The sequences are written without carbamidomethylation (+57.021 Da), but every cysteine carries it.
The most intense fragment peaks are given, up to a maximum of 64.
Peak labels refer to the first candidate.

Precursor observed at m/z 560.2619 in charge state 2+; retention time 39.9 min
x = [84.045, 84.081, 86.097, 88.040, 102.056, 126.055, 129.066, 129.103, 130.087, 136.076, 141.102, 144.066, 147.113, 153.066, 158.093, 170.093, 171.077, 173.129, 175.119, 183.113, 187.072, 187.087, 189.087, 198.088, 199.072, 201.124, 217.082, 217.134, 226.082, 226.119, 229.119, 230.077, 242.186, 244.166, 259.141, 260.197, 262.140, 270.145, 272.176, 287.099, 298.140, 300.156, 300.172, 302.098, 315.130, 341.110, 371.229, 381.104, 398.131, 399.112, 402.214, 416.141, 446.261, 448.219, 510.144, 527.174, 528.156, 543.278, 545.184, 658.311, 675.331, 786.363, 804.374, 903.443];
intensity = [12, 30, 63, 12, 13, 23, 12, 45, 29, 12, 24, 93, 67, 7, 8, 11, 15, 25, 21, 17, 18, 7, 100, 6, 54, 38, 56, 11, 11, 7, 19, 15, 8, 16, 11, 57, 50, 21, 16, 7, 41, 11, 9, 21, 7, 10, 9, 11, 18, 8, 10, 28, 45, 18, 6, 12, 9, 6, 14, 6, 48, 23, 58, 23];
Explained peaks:
84.045,imm E-H2O
84.081,imm K-NH3
86.097,imm L/I
88.040,a1
102.056,imm E
129.103,y1-H2O
130.087,y1-NH3
147.113,y1
173.129,TV-CO internal
183.113,TV-H2O internal
187.072,GE internal
189.087,a2
199.072,b2-H2O
201.124,TV internal
217.082,b2
229.119,VE internal
230.077,ND internal
242.186,y2-H2O
260.197,y2
287.099,NDG internal
298.140,b3-H2O
300.156,GEI internal
302.098,DGE internal
371.229,y3-H2O
416.141,ENDG internal
446.261,y4
543.278,y5-H2O
658.311,y6-NH3
675.331,y6
786.363,y7-H2O
804.374,y7
903.443,y8
What it could be:
1. DTVENDGEIK, probability 99%
Mods: none | Formula: C45H74N12O21 | Calculated monoisotopic mass: 1118.5091 Da | Share of listed intensity explained: 66% | Cleavages seen: 6 of 9 | Protein match: Aspartate--tRNA ligase (aspS, P67014) | Protein positions: 316-325 | Protein's organism: Staphylococcus aureus | Precursor neutral mass: 1118.509 Da | Residues whose order the peaks leave open: D1-T2, N5-D6, G7-E8

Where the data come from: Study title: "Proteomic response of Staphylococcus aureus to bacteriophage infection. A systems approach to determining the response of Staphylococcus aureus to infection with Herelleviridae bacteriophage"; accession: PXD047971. Origin (species): Staphylococcus aureus. The sample: strain: SA191REV (sequence type 239); material: cells; medium: LB. The digestion used trypsin. Instrument | Q Exactive HF.